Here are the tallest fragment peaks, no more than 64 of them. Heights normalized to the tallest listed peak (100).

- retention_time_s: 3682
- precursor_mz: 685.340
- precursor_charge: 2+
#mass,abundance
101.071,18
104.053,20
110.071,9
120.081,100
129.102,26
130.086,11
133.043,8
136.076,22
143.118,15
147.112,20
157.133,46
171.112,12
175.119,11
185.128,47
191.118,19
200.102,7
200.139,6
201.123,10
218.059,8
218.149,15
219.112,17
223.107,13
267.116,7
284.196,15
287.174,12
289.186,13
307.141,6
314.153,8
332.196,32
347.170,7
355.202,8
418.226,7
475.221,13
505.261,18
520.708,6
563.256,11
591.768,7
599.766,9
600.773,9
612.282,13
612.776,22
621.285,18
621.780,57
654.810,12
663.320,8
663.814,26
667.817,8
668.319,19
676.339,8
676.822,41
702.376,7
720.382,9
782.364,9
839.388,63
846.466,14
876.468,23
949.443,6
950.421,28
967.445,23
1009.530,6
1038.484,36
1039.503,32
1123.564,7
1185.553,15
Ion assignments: [(147.112, "y1 +K"), (218.149, "y2 +A"), (289.186, "y3 +A"), (418.226, "y4 +E"), (505.261, "y5 +S"), (668.319, "y6 +Y"), (782.364, "y7 +N"), (839.388, "y8 +G"), (967.445, "y9 +Q"), (1038.484, "y10 +A"), (1185.553, "y11 +F"), (185.128, "b2 +AL"), (332.196, "b3 +F"), (129.102, "y1-18"), (130.086, "y1-17"), (200.139, "y2-18"), (201.123, "y2-17"), (949.443, "y9-18"), (950.421, "y9-17"), (475.221, "y9-18^2"), (157.133, "a2"), (676.339, "precursor-18^2"), (676.822, "precursor-17^2"), (191.118, "int FA-28"), (200.102, "int AQ"), (219.112, "int FA"), (347.170, "int FAQ"), (101.071, "immonium Q"), (120.081, "immonium F"), (136.076, "immonium Y")]
Peptide matches: {"ALFAQGNYSEAAK": "near certain, 99%"}
Share of listed intensity explained: 61%
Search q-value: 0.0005
Neutral mass: 1368.665 Da
Termini: one end was not made by the enzyme

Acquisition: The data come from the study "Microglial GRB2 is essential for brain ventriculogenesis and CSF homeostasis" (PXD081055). Material from Mus musculus was analysed. The sample: material: whole brain; genotype: wild type (Grb2 fl/fl control). Protein digestion was performed with trypsin. Instrument: Q Exactive Plus, HCD.